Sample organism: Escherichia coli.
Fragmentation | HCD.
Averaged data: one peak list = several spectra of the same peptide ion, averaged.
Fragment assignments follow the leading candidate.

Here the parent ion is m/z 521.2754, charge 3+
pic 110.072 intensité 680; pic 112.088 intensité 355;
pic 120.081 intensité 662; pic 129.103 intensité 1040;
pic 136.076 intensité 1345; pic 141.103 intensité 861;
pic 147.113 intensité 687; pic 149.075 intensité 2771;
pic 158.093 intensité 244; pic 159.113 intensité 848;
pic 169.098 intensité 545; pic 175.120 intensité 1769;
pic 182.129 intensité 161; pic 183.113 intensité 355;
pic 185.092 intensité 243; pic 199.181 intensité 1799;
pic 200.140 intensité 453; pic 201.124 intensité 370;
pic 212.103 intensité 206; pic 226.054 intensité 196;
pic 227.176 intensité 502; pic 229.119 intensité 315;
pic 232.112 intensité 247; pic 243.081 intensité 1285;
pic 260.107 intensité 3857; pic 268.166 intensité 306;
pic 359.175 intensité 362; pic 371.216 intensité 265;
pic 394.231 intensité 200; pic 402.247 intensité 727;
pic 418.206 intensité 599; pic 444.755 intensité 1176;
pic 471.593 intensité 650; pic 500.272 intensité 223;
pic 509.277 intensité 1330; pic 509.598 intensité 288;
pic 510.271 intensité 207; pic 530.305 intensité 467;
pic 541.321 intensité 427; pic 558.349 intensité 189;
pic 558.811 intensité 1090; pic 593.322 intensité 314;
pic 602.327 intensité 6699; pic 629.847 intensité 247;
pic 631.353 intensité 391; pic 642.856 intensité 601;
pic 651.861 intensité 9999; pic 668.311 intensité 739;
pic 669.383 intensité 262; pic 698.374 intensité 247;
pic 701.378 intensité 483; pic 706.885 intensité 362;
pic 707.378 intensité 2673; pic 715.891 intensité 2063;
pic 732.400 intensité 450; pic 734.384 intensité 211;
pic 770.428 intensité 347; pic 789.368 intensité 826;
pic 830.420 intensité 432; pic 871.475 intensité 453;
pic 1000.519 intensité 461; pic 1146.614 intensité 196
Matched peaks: 175.120 -> y1 +R; 558.349 -> y5; 394.231 -> y7^2 +TQ; 444.755 -> y8^2 +T; 509.277 -> y9^2 +E; 558.811 -> y10^2 +V; 602.327 -> y11^2 +S; 651.861 -> y12^2 +V; 715.891 -> y13^2 +Q; 260.107 -> b2 +MQ; 359.175 -> b3 +V; 158.093 -> y1-NH3; 371.216 -> y3-NH3; 541.321 -> y5-NH3; 669.383 -> y6-NH3; 770.428 -> y7-NH3; 871.475 -> y8-NH3; 1000.519 -> y9-NH3; 500.272 -> y9-H2O^2; 593.322 -> y11-H2O^2; 642.856 -> y12-H2O^2; 706.885 -> y13-H2O^2; 707.378 -> y13-NH3^2; 243.081 -> b2-NH3; 232.112 -> a2; 201.124 -> internal VE-CO; 229.119 -> internal VE; 112.088 -> imm R-NH3
Ranking:
#1 MQVSVETTQGLGRR - 99%
Modified residues: none | Calculated monoisotopic mass: 1560.8042 Da | Intensity explained: 65% | Backbone bonds with an ion: 9 of 13 | Protein: Trigger factor (tig, P0A850) | Residues: 1-14 | Organism: Escherichia coli